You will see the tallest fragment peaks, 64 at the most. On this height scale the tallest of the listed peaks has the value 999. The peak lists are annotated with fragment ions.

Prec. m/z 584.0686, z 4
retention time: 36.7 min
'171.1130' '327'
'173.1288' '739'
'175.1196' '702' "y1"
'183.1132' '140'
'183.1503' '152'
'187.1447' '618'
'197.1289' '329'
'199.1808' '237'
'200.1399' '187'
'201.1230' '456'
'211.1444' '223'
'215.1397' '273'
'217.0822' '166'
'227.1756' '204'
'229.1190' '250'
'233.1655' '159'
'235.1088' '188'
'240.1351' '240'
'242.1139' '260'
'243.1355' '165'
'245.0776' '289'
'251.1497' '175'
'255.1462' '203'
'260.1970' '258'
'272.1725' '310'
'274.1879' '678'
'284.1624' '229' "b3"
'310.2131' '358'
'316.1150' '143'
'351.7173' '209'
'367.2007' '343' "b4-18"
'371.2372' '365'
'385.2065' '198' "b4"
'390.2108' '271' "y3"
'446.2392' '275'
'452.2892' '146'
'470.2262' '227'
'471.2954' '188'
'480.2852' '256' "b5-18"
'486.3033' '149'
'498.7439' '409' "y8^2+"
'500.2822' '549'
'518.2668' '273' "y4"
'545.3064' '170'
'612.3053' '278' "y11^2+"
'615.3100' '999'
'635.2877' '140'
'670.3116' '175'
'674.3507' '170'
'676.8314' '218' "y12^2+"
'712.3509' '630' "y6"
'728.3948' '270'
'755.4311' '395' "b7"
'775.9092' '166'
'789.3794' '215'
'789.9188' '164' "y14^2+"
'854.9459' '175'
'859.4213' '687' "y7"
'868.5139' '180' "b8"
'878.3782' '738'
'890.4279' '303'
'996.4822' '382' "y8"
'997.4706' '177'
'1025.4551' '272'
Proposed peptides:
- [Formyl]-GVVTIKELLEAGVHFGHQTNR (0.85)
Modified residues: formylation on the N-terminus | Intensity explained: 29% | Species: Nitrospira moscoviensis | Residues the ladder does not order: G1-V3, I5-E7, A11-V13, G16-H17, T19-N20

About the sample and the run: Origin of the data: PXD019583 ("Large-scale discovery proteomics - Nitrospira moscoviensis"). Sample species: Nitrospira moscoviensis. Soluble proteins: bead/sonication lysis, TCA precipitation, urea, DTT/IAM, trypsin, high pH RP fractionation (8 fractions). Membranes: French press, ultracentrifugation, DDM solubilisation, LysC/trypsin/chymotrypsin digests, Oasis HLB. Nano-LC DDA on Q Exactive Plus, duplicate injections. Recorded for this sample: strain: M-1; genome: NZ_CP011801.1; material: cells; medium: NOB mineral salts medium with nitrite; setting: membrane bioreactor, steady state; extract: membrane protein fraction (DDM solubilised). The digest was prepared with trypsin.